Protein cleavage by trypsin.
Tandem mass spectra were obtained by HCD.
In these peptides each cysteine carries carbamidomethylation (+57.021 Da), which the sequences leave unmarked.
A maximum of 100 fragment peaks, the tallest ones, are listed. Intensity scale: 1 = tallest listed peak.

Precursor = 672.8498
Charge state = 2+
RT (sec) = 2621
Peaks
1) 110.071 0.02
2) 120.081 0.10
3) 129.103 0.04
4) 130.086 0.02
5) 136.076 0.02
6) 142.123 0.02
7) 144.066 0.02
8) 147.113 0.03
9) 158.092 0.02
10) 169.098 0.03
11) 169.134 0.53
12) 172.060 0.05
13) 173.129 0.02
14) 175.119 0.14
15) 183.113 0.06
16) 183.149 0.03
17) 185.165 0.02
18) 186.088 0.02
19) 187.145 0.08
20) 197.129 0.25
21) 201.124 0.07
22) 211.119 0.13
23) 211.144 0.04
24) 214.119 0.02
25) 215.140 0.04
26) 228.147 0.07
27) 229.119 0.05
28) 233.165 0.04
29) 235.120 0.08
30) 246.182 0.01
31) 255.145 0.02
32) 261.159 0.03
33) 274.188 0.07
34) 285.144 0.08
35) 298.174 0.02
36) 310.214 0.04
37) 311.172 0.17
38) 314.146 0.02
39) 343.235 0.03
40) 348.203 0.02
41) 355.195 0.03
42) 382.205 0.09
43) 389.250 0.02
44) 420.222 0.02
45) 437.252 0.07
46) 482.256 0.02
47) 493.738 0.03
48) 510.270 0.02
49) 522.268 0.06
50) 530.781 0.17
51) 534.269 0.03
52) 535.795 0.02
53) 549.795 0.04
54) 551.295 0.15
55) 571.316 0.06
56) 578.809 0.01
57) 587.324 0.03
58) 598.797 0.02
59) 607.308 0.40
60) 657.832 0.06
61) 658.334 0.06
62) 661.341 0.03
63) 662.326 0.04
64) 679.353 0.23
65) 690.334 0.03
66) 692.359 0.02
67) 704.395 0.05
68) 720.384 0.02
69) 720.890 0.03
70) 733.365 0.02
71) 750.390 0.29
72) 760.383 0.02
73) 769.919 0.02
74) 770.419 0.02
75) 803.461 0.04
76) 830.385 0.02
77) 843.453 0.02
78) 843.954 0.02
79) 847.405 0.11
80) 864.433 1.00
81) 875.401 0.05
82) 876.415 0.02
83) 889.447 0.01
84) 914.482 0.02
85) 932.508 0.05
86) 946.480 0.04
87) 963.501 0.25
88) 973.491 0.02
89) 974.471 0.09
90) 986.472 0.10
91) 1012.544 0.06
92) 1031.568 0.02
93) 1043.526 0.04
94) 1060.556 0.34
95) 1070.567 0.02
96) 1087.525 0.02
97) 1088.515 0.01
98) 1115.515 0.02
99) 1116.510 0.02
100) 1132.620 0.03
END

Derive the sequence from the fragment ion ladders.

The precursor ion at m/z 672.8498 carries charge 2+, so its neutral mass is 1343.685 Da.

y series, reading in from the C-terminus, initial value water plus a proton (19.018):
y1 175.119: +156.101 = R
y2 274.188: +99.069 = V
y3 437.252: +163.064 = Y
y4 551.295: +114.043 = N
y5 679.353: +128.058 = Q
y6 750.390: +71.037 = A
y7 864.433: +114.043 = N
y8 963.501: +99.068 = V
y9 1060.556: +97.055 = P
MH+ exceeds the last y ion by 284.14, corresponding to tentatively F + H, order unknown

Here is the b series, read from the N-terminus and starting from a proton (1.007):
b? 172.060: +171.053 = tentatively G + N, order unknown
b? 285.144: +113.084 = L/I

So far the sequence reads [gap 171.053]LPVNAQNYVR, with masses in place of the unread parts. L = Leu or Ile.

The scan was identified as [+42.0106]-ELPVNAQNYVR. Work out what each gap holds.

The gap of 171.053 is [+42.0106]-E, calculated 171.053.
Its calculated mass is 1343.683 Da, and the precursor gives 1343.685.

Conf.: firm, 99%
What each peak is: 136.076 = imm Y, 144.066 = a1, 158.092 = y1-NH3, 169.134 = internal-PV-CO, 172.060 = b1, 175.119 = y1, 183.149 = internal-LP-CO, 186.088 = internal-NA, 197.129 = internal-PV, 211.144 = internal-LP, 214.119 = internal-VN, 274.188 = y2, 285.144 = b2, 310.214 = internal-LPV, 311.172 = internal-PVN, 314.146 = internal-NAQ, 420.222 = y3-NH3, 437.252 = y3, 482.256 = y8(2+), 510.270 = internal-PVNAQ, 522.268 = y9-NH3(2+), 530.781 = y9(2+), 534.269 = y4-NH3, 551.295 = y4, 578.809 = y10-NH3(2+), 587.324 = y10(2+), 662.326 = y5-NH3, 679.353 = y5, 733.365 = y6-NH3, 750.390 = y6, 847.405 = y7-NH3, 864.433 = y7, 946.480 = y8-NH3, 963.501 = y8, 1043.526 = y9-NH3, 1060.556 = y9